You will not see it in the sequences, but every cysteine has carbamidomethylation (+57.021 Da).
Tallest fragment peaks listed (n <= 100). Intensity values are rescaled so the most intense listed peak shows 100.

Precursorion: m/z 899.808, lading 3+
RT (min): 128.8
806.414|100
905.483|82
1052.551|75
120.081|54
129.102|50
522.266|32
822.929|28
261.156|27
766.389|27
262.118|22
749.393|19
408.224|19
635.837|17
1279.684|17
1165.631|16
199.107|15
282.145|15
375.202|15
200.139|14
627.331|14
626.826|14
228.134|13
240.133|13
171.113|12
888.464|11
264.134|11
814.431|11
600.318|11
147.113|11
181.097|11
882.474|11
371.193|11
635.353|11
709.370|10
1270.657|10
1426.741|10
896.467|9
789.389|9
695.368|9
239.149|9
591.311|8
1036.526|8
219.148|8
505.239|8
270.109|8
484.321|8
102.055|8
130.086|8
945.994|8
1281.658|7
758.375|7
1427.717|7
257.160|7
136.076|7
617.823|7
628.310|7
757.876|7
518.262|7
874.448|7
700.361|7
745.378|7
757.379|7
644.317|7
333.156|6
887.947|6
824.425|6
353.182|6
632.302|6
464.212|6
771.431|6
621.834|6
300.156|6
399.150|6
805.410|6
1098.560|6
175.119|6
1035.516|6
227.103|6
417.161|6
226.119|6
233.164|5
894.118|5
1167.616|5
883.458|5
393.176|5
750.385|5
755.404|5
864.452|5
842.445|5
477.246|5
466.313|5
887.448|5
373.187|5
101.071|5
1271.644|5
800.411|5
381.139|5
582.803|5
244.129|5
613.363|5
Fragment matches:
147.113	y1 +K
261.156	y2 +N
408.224	y3 +F
522.266	y4 +N
635.353	y5 +L
749.393	y6 +N
375.202	y6²⁺
806.414	y7 +G
905.483	y8 +V
1052.551	y9 +F
1165.631	y10 +L
1279.684	y11 +N
1426.741	y12 +F
257.160	b2 +KQ
484.321	b4 +KV
613.363	b5 +E
771.431	b7 +GT
1098.560	b10 +EPT
600.318	b11²⁺ +T
1270.657	b12 +A
635.837	b12²⁺
709.370	b13²⁺ +F
766.389	b14²⁺ +N
822.929	b15²⁺ +L
896.467	b16²⁺ +F
945.994	b17²⁺ +V
129.102	y1-H2O
130.086	y1-NH3
244.129	y2-NH3
505.239	y4-NH3
789.389	y7-NH3
888.464	y8-NH3
1035.516	y9-NH3
518.262	y9-NH3²⁺
239.149	b2-H2O
240.133	b2-NH3
120.081	b2-H2O²⁺
466.313	b4-H2O
882.474	b8-H2O
883.458	b8-NH3
591.311	b11-H2O²⁺
626.826	b12-H2O²⁺
627.331	b12-NH3²⁺
700.361	b13-H2O²⁺
757.379	b14-H2O²⁺
757.876	b14-NH3²⁺
814.431	b15-NH3²⁺
887.448	b16-H2O²⁺
887.947	b16-NH3²⁺
171.113	PT-CO internal
181.097	PT-H2O internal
199.107	PT internal
200.139	NL-CO internal
227.103	EP internal
228.134	NL internal
262.118	FN internal
282.145	PTT-H2O internal
300.156	PTT internal
333.156	AFN internal
371.193	PTTA internal
417.161	EGTE internal
632.302	PTTAFN internal
101.071	imm(Q)
102.055	imm(E)
758.375	b14-NH3²⁺+i
1036.526	y9-NH3+i
Sequences that fit: {"KQKVEGTEPTTAFNLFVGNLNFNK with an M+1 precursor": "90%"}
Mods: none
Formula: C122H190N32O37
Source protein: Nucleolin (NCL, P19338)
Residues: 295-318
Organism: Homo sapiens
Neutral mass: 2696.402 Da (M+1 peak)
Residues whose order the peaks leave open: K1-Q2, K3-V4, G6-T7, E8-T10

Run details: Organism: Homo sapiens. Conditions of this sample: strain: primary erythroid progenitor (CFU-E) cells; material: whole cell lysate; clinical group: healthy donor; treatment: unstimulated, growth factor deprived; method: label-free LC-MS/MS, Q Exactive. The protein sample was treated with trypsin for digestion. The experiment used HCD for fragmentation.